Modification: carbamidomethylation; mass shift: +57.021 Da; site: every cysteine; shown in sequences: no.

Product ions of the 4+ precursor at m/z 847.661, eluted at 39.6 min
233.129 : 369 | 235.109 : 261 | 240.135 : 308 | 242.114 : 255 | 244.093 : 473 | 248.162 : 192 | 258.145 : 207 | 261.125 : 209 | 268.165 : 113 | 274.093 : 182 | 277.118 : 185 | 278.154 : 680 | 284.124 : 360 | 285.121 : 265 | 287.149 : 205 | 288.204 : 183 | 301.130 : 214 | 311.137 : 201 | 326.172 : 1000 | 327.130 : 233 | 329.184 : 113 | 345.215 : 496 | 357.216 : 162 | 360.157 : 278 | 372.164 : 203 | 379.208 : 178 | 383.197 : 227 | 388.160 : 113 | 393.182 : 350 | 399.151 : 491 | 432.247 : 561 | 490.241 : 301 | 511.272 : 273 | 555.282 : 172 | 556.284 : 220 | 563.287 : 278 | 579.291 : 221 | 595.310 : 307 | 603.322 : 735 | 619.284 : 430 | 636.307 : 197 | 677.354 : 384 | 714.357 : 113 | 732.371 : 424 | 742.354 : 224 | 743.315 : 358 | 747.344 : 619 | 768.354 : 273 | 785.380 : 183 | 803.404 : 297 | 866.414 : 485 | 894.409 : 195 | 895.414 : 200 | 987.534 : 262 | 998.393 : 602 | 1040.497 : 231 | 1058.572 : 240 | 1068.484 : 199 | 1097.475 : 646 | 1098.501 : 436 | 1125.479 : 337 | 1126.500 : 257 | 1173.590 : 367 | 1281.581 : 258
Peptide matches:
  FRGEEQFSSGPSFETISASGLN[+0.9840]AALAHYSPTK 90%
Theoretical neutral mass: 3386.6055 Da
Taxon: Homo sapiens
Measured neutral mass: 3386.615 Da
What each peak is:
mz,ion
747.344,b6
432.247,y4
345.215,y3
866.414,a7
619.284,b5
732.371,y6
1173.590,y11
240.135,internal-SGL-H2O
595.310,y5
490.241,b4
803.404,y7
987.534,y9
242.114,internal-SGP
1058.572,y10
258.145,internal-SGL
287.149,b2-NH3
895.414,b7 isotope
1068.484,b9
894.409,b7
248.162,y2
388.160,internal-HYS
329.184,internal-ASGL
714.357,y6-H2O

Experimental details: Taxonomy: Homo sapiens. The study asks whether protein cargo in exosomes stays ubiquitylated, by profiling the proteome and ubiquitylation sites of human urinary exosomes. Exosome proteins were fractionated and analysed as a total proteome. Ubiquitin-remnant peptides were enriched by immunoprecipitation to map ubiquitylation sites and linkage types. Sample details: material: urinary exosomes. Proteins were subjected to digestion with trypsin. Ion dissociation was performed by HCD.